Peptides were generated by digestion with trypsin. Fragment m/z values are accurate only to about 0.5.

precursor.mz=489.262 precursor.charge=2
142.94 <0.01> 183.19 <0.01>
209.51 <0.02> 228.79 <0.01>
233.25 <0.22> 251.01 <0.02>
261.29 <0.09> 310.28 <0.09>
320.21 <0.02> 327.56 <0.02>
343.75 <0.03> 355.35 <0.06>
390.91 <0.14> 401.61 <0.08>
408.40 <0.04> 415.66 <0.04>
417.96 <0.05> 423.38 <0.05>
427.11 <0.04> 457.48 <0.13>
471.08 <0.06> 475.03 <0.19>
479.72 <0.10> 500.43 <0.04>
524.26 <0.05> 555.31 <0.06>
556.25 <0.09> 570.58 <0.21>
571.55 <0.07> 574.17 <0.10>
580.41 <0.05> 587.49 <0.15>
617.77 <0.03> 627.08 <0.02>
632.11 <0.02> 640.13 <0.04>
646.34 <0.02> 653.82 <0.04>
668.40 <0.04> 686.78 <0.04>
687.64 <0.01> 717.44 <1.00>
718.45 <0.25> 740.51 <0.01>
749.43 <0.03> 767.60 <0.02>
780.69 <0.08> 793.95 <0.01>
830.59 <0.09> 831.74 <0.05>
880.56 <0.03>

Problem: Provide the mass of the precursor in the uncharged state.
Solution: The calculation (m/z − 1.00728) × 2 returns 976.509 Da.

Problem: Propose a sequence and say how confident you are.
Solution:
1) FLM(+15.99)FIYK: high

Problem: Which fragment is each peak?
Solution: 233.25 (a2), 261.29 (b2), 310.28 (y2), 408.40 (b3), 423.38 (y3), 555.31 (b4), 570.58 (y4), 571.55 (y4 13C), 668.40 (b5), 717.44 (y5), 718.45 (y5 13C), 830.59 (y6), 831.74 (y6 13C)

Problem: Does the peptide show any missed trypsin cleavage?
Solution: Missed sites: 0.

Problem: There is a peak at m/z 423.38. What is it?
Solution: Peak m/z 423.38 -> y3: the last 3 residues (IYK), charge 1+.

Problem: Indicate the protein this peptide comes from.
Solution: DENN domain-containing protein 4C (DENND4C, Q5VZ89), residues 328 to 334.

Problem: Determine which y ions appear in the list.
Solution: y2, y3, y4, y5 and y6.